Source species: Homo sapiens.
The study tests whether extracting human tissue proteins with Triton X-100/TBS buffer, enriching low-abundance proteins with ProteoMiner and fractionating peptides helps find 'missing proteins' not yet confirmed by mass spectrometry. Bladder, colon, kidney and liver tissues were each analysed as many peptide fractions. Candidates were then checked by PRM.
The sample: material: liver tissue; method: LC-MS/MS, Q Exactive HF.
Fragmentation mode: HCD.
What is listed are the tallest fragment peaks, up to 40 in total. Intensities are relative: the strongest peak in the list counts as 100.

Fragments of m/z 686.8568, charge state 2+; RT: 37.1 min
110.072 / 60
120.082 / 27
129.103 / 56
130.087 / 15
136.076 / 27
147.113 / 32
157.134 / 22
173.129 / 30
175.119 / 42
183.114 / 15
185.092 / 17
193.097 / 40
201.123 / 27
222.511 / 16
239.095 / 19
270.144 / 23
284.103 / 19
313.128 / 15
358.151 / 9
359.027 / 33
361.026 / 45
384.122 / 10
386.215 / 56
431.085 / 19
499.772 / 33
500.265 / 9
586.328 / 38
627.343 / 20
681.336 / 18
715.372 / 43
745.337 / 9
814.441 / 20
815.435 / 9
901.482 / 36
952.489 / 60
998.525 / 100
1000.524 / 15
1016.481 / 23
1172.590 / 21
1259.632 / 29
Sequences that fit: {"ISSSPSVESLPGGR": 0.99}
Mods: none
Theoretical neutral mass: 1371.6994 Da
Matched intensity: 46%
Cleavages seen: 9 of 13
From protein: TBC1 domain family member 5 (TBC1D5, Q92609)
Position in protein: 536-549
Neutral mass: 1371.699 Da
Peak annotations:
mz,ion
173.13,a2
175.12,y1
183.11,b2-H2O
185.09,int SP
201.12,b2
270.14,b3-H2O
386.22,y4
499.77,y10(2+)
586.33,y6
715.37,y7
814.44,y8
901.48,y9
998.53,y10
1172.59,y12
1259.63,y13